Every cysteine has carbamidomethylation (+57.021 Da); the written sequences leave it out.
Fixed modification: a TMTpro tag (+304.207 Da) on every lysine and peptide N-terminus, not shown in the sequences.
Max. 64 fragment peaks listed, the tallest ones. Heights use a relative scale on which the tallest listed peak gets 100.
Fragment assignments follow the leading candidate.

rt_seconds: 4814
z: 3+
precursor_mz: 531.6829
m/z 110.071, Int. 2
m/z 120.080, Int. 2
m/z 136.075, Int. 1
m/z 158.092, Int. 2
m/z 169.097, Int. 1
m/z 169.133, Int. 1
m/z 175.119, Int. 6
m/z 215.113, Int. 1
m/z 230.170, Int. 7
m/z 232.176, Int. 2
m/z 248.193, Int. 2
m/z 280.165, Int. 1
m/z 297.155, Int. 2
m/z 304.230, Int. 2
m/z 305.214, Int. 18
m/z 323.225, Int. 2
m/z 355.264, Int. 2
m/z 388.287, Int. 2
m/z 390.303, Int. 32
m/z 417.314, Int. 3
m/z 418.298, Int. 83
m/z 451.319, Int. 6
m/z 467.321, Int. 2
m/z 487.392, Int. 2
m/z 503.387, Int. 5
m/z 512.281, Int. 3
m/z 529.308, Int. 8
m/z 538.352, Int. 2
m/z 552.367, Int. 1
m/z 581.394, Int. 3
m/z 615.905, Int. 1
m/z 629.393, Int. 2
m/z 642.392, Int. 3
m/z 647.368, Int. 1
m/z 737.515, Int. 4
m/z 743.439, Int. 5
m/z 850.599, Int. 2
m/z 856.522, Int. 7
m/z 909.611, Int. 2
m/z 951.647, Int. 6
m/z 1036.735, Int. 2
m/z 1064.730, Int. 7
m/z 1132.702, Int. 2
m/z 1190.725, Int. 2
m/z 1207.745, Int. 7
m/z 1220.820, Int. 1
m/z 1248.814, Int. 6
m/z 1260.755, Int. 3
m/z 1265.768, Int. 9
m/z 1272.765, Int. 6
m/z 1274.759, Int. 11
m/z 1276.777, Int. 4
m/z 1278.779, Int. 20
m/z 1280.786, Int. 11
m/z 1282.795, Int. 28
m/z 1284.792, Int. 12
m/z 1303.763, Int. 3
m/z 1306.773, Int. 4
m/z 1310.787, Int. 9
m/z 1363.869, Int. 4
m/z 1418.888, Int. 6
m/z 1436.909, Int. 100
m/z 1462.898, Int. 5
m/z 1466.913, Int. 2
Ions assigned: {"y1-NH3": 158.092, "y1": 175.119, "y2-NH3": 215.113, "intact tag": 305.214, "b3-H2O 2+": 467.321, "y5-NH3": 512.281, "y5": 529.308, "b5 2+": 581.394, "b6-H2O 2+": 615.905, "y6": 642.392, "b1": 737.515, "y7": 743.439, "b2": 850.599, "y8": 856.522, "b3": 951.647, "a4": 1036.735, "b4": 1064.730, "a6": 1220.820, "b6": 1248.814}
Assignment: KITLPSIGR - strong
Molecular formula: C60[13C]14H131N15[15N]4O18
Bonds covered: 7 of 8
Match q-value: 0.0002
Protein: SEC23-interacting protein (Sec23ip, Q6NZC7)
Species: Mus musculus
Neutral mass: 1592.027 Da
Order not fixed by the main ion series: I7-G8

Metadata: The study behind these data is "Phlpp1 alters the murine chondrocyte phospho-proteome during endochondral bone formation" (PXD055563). The sample is from Mus musculus. The sample: material: chondrocytes; extract: total protein (unenriched); fraction: 12. Peptides were produced with trypsin as the protease. Measurements were performed with Orbitrap Fusion Lumos as the instrument.